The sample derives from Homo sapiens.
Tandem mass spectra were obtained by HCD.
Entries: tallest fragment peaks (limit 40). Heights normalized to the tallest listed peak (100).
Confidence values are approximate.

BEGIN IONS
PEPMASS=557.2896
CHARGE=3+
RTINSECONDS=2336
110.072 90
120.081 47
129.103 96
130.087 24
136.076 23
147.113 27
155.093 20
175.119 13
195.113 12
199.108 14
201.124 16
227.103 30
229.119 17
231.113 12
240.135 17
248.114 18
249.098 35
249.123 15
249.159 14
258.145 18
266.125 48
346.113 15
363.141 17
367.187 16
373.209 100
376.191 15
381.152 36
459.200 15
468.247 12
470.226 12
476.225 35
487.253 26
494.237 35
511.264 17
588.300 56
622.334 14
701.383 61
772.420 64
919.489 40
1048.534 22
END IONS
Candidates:
* HQN(+0.98)LKEFALTNPEK (almost certain, 99%)
Mods: deamidation on N3
Molecular formula: C74H116N20O24
Error: -0.1 ppm
Explained intensity: 85%
Backbone bonds with an ion: 11 of 13
From protein: Nucleotide exchange factor SIL1 (SIL1, Q9H173)
Organism: Homo sapiens
Order not shown by the fragments: H1-Q2, P12-E13
Assignments: 147.113 y1, 373.209 y3, 487.253 y4, 588.300 y5, 701.383 y6, 772.420 y7, 919.489 y8, 1048.534 y9, 266.125 b2, 381.152 b3, 494.237 b4, 622.334 b5, 376.191 b6(2+), 129.103 y1-H2O, 130.087 y1-NH3, 258.145 y2-H2O, 470.226 y4-NH3, 248.114 b2-H2O, 249.098 b2-NH3, 363.141 b3-H2O, 476.225 b4-H2O, 367.187 b6-H2O(2+), 199.108 int PE-CO, 201.124 int N(+0.98)L-CO, 227.103 int PE, 229.119 int N(+0.98)L, 110.072 imm H, 120.081 imm F